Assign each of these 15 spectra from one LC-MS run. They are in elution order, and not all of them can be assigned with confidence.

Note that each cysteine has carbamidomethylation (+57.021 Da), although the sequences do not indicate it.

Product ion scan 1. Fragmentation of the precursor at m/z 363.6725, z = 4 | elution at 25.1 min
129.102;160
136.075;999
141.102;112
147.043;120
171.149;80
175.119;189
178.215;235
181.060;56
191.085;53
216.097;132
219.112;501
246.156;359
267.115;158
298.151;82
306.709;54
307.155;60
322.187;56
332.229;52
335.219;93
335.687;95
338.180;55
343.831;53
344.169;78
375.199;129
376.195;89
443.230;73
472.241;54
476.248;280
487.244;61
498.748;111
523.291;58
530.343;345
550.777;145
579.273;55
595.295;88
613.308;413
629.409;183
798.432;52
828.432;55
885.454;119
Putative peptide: YMSQSK[GG]HTEAR (99%)
Chemical formula: C59H94N20O21S
Precursor error: -1.0 ppm
Matched intensity: 47%
Protein: Golgi to ER traffic protein 4 homolog (GET4, Q7L5D6)
Organism: Homo sapiens
Observed mass: 1450.661 Da
Stretches of unproven order: Y1-K6
What each peak is: 136.075 is imm(Y), 175.119 is y1, 216.097 is internal SQ, 246.156 is y2, 267.115 is a2, 298.151 is y5-H2O^2, 307.155 is y5^2, 375.199 is y3, 476.248 is y4, 595.295 is y5-H2O, 613.308 is y5

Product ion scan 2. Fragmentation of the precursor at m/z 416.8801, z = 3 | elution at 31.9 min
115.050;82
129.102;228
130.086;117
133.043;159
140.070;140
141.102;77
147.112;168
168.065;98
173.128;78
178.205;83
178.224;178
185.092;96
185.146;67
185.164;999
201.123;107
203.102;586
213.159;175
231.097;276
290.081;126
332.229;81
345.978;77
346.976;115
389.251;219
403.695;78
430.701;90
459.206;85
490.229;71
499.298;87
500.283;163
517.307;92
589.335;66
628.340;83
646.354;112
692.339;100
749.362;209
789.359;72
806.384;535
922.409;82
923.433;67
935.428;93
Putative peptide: LVTECEQK[GG]K (99%)
Chemical formula: C51H89N15O19S
Precursor error: +0.4 ppm
Matched intensity: 72%
Protein: GA-binding protein alpha chain (GABPA, Q06546)
Organism: Homo sapiens
Observed mass: 1247.618 Da
Stretches of unproven order: L1-V2
What each peak is: 129.102 is y1-H2O, 130.086 is y1-NH3, 133.043 is imm(C(cam)), 147.112 is y1, 173.128 is internal VT-CO, 185.164 is a2, 201.123 is internal VT, 203.102 is internal TE-CO, 213.159 is b2, 231.097 is internal TE, 290.081 is internal EC, 389.251 is y2, 403.695 is y5^2, 459.206 is y6-H2O^2, 499.298 is y3-H2O, 500.283 is y3-NH3, 517.307 is y3, 628.340 is y4-H2O, 646.354 is y4, 789.359 is y5-NH3, 806.384 is y5, 935.428 is y6

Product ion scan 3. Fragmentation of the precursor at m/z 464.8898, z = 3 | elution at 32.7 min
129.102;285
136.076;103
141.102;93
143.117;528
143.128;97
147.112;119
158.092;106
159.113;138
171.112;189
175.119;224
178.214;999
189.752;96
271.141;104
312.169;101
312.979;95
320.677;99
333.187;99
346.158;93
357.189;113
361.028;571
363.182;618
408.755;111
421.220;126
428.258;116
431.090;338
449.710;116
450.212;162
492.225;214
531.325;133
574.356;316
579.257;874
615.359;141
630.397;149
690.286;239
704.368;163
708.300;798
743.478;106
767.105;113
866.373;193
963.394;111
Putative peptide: AVK[GG]NSAESEGMR (99%)
Chemical formula: C54H93N19O22S
Precursor error: +0.9 ppm
Matched intensity: 46%
Protein: Xaa-Pro aminopeptidase 1 (XPNPEP1, Q9NQW7)
Organism: Homo sapiens
Observed mass: 1391.648 Da
Stretches of unproven order: A1-V2, K3-N4, S5-A6, G10-M11
What each peak is: 143.117 is a2, 158.092 is y1-NH3, 171.112 is b2, 175.119 is y1, 346.158 is y3-NH3, 357.189 is internal K[GG]N, 363.182 is y3, 492.225 is y4, 579.257 is y5, 690.286 is y6-H2O, 708.300 is y6, 866.373 is y8, 963.394 is y9-NH3

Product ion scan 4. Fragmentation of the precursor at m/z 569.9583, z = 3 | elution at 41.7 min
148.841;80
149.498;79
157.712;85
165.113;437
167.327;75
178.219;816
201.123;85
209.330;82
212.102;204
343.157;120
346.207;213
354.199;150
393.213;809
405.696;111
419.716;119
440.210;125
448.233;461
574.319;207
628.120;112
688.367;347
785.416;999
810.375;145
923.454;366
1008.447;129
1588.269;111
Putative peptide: GMHQK[GG]GGIPNVEGAAK (90%)
Chemical formula: C71H118N24O23S
Precursor error: +0.5 ppm
Matched intensity: 52%
Protein: Guanine nucleotide-binding protein-like 3 (GNL3, Q9BVP2)
Organism: Homo sapiens
Observed mass: 1706.853 Da
Stretches of unproven order: G1-G7, V11-E12, G13-K16
What each peak is: 201.123 is y2-NH3, 212.102 is internal PN, 346.207 is y4, 393.213 is y8^2, 574.319 is y6, 688.367 is y7, 785.416 is y8, 810.375 is b7, 923.454 is b8

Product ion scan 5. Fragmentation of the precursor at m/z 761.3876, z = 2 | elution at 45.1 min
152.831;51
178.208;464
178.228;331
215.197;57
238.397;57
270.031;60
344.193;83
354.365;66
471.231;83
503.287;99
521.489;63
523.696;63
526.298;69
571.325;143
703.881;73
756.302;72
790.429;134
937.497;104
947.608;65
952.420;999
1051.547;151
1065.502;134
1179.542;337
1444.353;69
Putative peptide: NNK[GG]NFSTVDIQK (90%)
Chemical formula: C64H104N20O23
Precursor error: +1.5 ppm
Matched intensity: 15%
Protein: DNA mismatch repair protein Msh2 (MSH2, P43246)
Organism: Homo sapiens
Observed mass: 1520.761 Da
Stretches of unproven order: N1-K3, S6-V8, D9-K12
What each peak is: 471.231 is b3, 503.287 is y4, 790.429 is y7, 937.497 is y8, 1051.547 is y9

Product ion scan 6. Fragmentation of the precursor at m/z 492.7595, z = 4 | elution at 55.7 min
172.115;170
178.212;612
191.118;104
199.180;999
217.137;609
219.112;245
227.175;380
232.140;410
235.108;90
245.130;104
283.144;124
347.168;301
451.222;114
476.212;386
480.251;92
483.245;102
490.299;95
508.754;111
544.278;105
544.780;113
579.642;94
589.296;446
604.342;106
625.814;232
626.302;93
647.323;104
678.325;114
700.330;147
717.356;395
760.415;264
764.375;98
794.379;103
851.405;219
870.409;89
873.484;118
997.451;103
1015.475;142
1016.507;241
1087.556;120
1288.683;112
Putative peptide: MLLNAHPNLLSCNTK[GG]K (85%)
Chemical formula: C83H142N26O25S2
Precursor error: +0.4 ppm
Matched intensity: 16%
Protein: Ankyrin repeat and SAM domain-containing protein 1A (ANKS1A, Q92625)
Organism: Homo sapiens
Observed mass: 1967.009 Da
Stretches of unproven order: M1-L2, L3-H6, P7-L10, T14-K16
What each peak is: 217.137 is a2, 245.130 is b2, 490.299 is y3, 604.342 is y4, 764.375 is y5, 851.405 is y6, 1288.683 is y10

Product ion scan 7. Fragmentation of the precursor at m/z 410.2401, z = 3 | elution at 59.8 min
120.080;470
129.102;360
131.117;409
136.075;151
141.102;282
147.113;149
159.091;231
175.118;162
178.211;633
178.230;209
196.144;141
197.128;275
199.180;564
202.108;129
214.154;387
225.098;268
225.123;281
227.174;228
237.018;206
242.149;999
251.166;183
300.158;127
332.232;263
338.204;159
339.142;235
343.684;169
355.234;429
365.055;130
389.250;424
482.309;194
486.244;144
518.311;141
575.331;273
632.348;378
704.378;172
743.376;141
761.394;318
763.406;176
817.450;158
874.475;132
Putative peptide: IQILEGWK[GG]K (99%)
Chemical formula: C57H93N15O15
Precursor error: +0.7 ppm
Matched intensity: 45%
Protein: NAD(P)H dehydrogenase [quinone] 1 (NQO1, P15559)
Organism: Homo sapiens
Observed mass: 1227.698 Da
Stretches of unproven order: I1-Q2
What each peak is: 129.102 is y1-H2O, 147.113 is y1, 159.091 is imm(W), 214.154 is a2, 225.123 is b2-NH3, 242.149 is b2, 300.158 is internal LEG, 338.204 is b3-NH3, 355.234 is b3, 389.250 is y2, 486.244 is internal GWK[GG], 575.331 is y3, 632.348 is y4, 743.376 is y5-H2O, 761.394 is y5, 874.475 is y6

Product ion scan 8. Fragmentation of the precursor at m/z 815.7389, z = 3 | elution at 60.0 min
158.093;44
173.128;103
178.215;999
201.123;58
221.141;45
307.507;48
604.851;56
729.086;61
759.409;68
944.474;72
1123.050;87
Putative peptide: TVEDLK[GG]NNESQWKDSPLATR (40%); alternatively TVEDLKNNESQWK[GG]DSPLATR (20%)
Observed mass: 2444.195 Da
What each peak is (first sequence): 158.093 is y1-NH3, 173.128 is a2, 201.123 is b2, 759.409 is y7, 944.474 is y15^2, 1123.050 is y18^2

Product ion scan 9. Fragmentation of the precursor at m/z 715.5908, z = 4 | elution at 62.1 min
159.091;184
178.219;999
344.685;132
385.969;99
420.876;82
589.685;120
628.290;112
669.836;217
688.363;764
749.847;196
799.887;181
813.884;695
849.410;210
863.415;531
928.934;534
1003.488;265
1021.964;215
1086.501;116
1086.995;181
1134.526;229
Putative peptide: EERPGREEILECQVMWEPDSK[GG]K (85%); alternatively EERPGREEILECQVMWEPDSKK[GG] (5%)
Chemical formula: C120H191N35O42S2
Precursor error: +0.5 ppm
Matched intensity: 67%
Protein: Acetoacetyl-CoA synthetase (AACS, Q86V21)
Organism: Homo sapiens
Observed mass: 2858.334 Da
Stretches of unproven order: E1-E11, W16-E17, P18-K22
What each peak is (first sequence): 159.091 is imm(W), 344.685 is y5^2, 669.836 is b11^2, 688.363 is y5, 749.847 is b12^2, 813.884 is b13^2, 863.415 is b14^2, 928.934 is b15^2, 1003.488 is y7, 1086.501 is b17^2, 1086.995 is b17^2 isotope, 1134.526 is y8

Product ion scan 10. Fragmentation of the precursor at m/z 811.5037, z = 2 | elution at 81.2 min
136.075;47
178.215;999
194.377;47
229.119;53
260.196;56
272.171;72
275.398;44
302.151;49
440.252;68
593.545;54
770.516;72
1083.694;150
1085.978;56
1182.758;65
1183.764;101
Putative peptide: TPLQVAK[GG]GGLGLILK (90%)
Chemical formula: C74H132N20O20
Precursor error: +0.1 ppm
Matched intensity: 21%
Protein: 26S proteasome non-ATPase regulatory subunit 10 (PSMD10, O75832)
Organism: Homo sapiens
Observed mass: 1620.993 Da
Stretches of unproven order: T1-Q4, A6-K7, G8-I13, L14-K15
What each peak is: 260.196 is y2, 440.252 is b4, 770.516 is y8, 1083.694 is y10, 1182.758 is y11

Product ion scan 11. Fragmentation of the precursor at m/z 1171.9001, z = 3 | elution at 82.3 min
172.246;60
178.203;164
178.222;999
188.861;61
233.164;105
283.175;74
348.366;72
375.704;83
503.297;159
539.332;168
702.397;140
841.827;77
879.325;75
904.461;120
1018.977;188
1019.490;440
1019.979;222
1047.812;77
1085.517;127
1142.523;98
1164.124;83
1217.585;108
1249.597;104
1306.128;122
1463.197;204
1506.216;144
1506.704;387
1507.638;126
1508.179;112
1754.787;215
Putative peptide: FLK[GG]SGDAAIVDM[Oxidation]VPGKPMCVESFSDYPPLGR (60%)
Observed mass: 3512.678 Da
What each peak is: 233.164 is a2, 503.297 is b3, 539.332 is y5, 702.397 is y6, 904.461 is b8, 1018.977 is y18^2, 1249.597 is y11-H2O, 1506.216 is y28^2, 1754.787 is y15

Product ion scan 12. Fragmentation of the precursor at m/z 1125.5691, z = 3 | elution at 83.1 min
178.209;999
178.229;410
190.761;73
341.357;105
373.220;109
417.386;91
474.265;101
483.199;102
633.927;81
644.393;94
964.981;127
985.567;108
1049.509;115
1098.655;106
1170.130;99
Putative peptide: IVAK[GG]SSLQYSSPAPDGCGDQTLGDLLLTPTR (60%)
Observed mass: 3373.685 Da
What each peak is: 373.220 is y3, 474.265 is y4, 964.981 is y18^2, 985.567 is y9, 1098.655 is y10

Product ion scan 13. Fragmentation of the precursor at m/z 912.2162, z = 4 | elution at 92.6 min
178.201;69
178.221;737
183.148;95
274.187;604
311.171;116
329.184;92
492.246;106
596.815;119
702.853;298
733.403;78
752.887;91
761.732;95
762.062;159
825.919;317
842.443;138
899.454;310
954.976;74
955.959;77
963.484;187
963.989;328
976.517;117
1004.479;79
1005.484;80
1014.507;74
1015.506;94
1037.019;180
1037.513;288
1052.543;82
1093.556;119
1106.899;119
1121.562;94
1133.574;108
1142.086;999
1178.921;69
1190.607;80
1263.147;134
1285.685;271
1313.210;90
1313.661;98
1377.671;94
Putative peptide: LSQYLDSSQVK[GG]PLFQFFVPDALNDRHPDVR (90%)
Chemical formula: C165H249N45O49
Precursor error: -0.5 ppm
Matched intensity: 69%
Protein: Stalled ribosome sensor GCN1 (GCN1, Q92616)
Organism: Homo sapiens
Observed mass: 3644.836 Da
Stretches of unproven order: L1-Q3, D6-V10, F17-V18, P19-D20, L22-D28, V29-R30
What each peak is: 274.187 is y2, 311.171 is b3-H2O, 329.184 is b3, 492.246 is b4, 596.815 is y10^2, 702.853 is y12^2, 761.732 is y19^3, 762.062 is y19^3 isotope, 825.919 is y14^2, 842.443 is y20^3, 899.454 is y15^2, 954.976 is y16-NH3^2, 963.484 is y16^2, 963.989 is y16^2 isotope, 1004.479 is b9-H2O, 1005.484 is b9-H2O isotope, 1014.507 is y25^3, 1037.019 is y17^2, 1037.513 is y17^2 isotope, 1093.556 is y18^2, 1121.562 is b10, 1133.574 is y19-NH3^2, 1142.086 is y19^2, 1263.147 is b21^2

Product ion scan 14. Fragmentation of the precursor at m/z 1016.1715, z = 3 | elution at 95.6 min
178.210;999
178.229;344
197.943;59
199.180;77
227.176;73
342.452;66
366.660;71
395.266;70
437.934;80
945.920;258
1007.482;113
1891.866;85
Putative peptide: ILLSVVSMLAEPNDESGANVDASK[GG]MWR (60%)
Observed mass: 3045.493 Da
What each peak is: 199.180 is a2, 227.176 is b2, 945.920 is y16^2, 1007.482 is y7

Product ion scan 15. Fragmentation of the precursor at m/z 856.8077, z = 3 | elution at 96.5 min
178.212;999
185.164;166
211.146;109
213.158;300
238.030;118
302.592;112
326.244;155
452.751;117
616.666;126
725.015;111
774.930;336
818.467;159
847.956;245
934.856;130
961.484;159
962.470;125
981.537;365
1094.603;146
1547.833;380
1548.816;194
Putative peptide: VLLYSLGGAFPIENIYSATK[GG]IGK (85%)
Chemical formula: C120H190N28O34
Precursor error: +0.5 ppm
Matched intensity: 42%
Protein: Protein phosphatase EYA4 (EYA4, O95677)
Organism: Homo sapiens
Observed mass: 2567.401 Da
Stretches of unproven order: V1-L2, Y4-A9, P11-N14, S17-K23
What each peak is: 185.164 is a2, 213.158 is b2, 326.244 is b3, 818.467 is y7, 847.956 is y14^2, 981.537 is y8, 1094.603 is y9, 1547.833 is y13

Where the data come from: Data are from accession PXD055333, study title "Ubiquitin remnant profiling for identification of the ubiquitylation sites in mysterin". The sample is from Homo sapiens. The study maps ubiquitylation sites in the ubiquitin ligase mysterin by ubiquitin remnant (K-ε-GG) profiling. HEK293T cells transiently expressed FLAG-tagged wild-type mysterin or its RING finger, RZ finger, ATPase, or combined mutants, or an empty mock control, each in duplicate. Conditions of this sample: strain: HEK293T; material: cells; genotype: mysterin RING finger mutant (H4014N) overexpression; extract: K-ε-GG ubiquitin remnant peptide enrichment. Proteolysis: trypsin. Instrument and fragmentation method: Orbitrap Fusion Lumos, HCD.